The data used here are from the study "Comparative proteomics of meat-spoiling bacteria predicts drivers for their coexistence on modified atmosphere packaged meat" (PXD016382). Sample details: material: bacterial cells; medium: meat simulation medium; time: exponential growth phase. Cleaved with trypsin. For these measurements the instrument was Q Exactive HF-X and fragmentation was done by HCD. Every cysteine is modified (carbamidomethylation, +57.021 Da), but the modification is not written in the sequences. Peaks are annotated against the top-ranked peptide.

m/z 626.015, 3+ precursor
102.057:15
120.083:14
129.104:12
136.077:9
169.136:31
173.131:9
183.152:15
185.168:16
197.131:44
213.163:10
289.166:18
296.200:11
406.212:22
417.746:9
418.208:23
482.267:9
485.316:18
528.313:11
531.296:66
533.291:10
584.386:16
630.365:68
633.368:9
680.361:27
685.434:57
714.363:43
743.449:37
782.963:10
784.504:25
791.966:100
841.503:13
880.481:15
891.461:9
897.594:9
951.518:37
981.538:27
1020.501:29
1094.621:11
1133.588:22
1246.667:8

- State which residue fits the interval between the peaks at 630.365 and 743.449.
  Observed difference: 113.084. Matching residue: leucine or isoleucine (L/I). Residue mass: 113.084.

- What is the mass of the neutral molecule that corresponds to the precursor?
  First m/z − 1.00728, then × 3: 1875.023 Da.

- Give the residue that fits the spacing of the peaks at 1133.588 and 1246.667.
  The gap comes to 113.079. The residue that fits is leucine or isoleucine (L/I), residue mass 113.084.

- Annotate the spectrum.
  y(2) (289.166), y(3) (418.208), y(4) (531.296), y(5) (630.365), y(6) (743.449), b(5) (633.368), b(7) (891.461), b(8) (1020.501), b(9) (1133.588), b(10) (1246.667), Imm-E (102.057), Imm-Y (136.077)

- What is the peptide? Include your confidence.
  KYDLLEEELLVIENR
Estimated confidence: confident, 99%

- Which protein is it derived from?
  ABC membrane transporter (ATP-binding protein) required for cytochrome bb' function (cydD, A0A2X0SF69, Brochothrix thermosphacta), residues 222 to 236; it is shared, with other genes numbering 1.

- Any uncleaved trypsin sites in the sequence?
  1, namely after K1.